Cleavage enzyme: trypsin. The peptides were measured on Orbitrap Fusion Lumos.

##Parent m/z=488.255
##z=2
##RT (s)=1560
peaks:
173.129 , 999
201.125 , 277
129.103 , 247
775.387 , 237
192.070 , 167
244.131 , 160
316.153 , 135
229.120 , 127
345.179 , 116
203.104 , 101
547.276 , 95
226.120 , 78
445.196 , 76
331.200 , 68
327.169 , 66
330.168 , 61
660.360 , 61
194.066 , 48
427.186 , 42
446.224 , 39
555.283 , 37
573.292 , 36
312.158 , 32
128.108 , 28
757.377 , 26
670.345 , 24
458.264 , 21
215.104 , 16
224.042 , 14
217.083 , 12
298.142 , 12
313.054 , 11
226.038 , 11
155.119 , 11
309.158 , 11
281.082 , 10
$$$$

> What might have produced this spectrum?
TVDLTDKPS, probability 99%

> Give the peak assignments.
y2 +PS 203.104 | y3 +K 331.200 | y4 +D 446.224 | y5 +T 547.276 | y6 +L 660.360 | y7 +D 775.387 | b2 +TV 201.125 | b3 +D 316.153 | y4-NH3²⁺ 215.104 | y7-H2O 757.377 | b3-H2O 298.142 | a2 173.129 | int(TD) 217.083 | int(DL) 229.120 | int(DK) 244.131 | int(DLT-H2O) 312.158 | int(TDK-H2O) 327.169 | int(DLT) 330.168 | int(TDK) 345.179 | int(DLTD) 445.196 | int(LTDK) 458.264

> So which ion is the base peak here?
At m/z 173.129: a2, corresponding to the first 2 residues (TV), charge 1+, minus CO.

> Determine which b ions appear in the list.
b2 and b3.

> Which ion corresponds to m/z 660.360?
The peak at m/z 660.360 is y6: the last 6 residues (LTDKPS), charge 1+.

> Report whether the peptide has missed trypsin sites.
No.